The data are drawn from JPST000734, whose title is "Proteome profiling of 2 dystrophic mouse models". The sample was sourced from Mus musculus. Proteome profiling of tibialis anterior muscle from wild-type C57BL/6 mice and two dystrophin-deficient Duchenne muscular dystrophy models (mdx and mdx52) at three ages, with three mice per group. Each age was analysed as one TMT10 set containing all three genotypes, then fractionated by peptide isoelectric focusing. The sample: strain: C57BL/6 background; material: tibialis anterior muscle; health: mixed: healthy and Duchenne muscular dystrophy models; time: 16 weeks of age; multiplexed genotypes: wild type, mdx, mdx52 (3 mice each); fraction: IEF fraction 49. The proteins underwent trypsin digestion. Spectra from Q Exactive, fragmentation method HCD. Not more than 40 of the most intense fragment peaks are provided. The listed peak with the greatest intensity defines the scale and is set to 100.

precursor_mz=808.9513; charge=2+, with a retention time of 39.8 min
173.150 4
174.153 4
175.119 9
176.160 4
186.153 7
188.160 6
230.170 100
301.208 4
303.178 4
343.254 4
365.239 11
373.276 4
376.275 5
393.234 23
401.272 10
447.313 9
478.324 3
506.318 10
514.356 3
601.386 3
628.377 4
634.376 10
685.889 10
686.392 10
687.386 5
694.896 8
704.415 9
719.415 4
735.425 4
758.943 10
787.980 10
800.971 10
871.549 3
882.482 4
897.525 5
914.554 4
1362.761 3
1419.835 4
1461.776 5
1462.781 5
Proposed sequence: (tmt)-YLQTYK(succ)DK(tmt)
Assignment confidence: 90%
Alternative assignments: none in contention
Modified residues: a TMT 6/10/11-plex tag on the N-terminus, succinylation on K6 and a TMT 6/10/11-plex tag on K8; Molecular formula: C69[13C]8H119N13[15N]2O22; Explained intensity: 49%; Backbone bonds with an ion: 6 of 7; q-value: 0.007; From protein: Sarcalumenin (Srl, Q7TQ48); Taxon: Mus musculus
Ion assignments: {"cleaved tag": 230.17, "a1": 365.24, "y1": 376.28, "b1": 393.23, "a2": 478.32, "b2": 506.32, "b3": 634.38, "y3": 719.42, "b4": 735.43, "y4": 882.48}